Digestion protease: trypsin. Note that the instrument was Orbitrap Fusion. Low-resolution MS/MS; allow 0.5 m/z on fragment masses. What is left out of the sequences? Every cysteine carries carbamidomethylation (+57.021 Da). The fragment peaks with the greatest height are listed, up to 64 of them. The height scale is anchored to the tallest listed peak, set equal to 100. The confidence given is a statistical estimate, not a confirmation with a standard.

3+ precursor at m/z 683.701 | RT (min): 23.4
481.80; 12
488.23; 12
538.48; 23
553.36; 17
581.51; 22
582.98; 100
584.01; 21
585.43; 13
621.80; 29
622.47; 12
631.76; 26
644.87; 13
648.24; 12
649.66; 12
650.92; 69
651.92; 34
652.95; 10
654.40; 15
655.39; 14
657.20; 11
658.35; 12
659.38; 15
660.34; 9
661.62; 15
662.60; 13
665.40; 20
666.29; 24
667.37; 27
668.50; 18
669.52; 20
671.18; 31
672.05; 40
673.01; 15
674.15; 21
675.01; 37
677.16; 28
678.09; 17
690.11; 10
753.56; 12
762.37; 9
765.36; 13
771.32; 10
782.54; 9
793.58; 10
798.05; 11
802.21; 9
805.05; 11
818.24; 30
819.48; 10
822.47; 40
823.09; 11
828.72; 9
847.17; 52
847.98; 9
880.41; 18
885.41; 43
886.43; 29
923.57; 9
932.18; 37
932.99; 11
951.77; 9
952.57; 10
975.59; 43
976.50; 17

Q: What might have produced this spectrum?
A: VSGLGEKVDVGKDQEFTIK - 0.99

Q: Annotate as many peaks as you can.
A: y6 = 765.36, y7 = 880.41, y10^2 = 582.98, y12^2 = 690.11, y14^2 = 818.24, y15^2 = 847.17, y17^2 = 932.18, y18^2 = 975.59, y18^3 = 650.92, b7 = 671.18, b9 = 885.41, b12^2 = 585.43, b9 M+1 = 886.43

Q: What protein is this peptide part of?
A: Filamin A (FLNA, F7BH02), residues 976 to 994.

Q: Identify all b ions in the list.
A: b7, b9 and b12.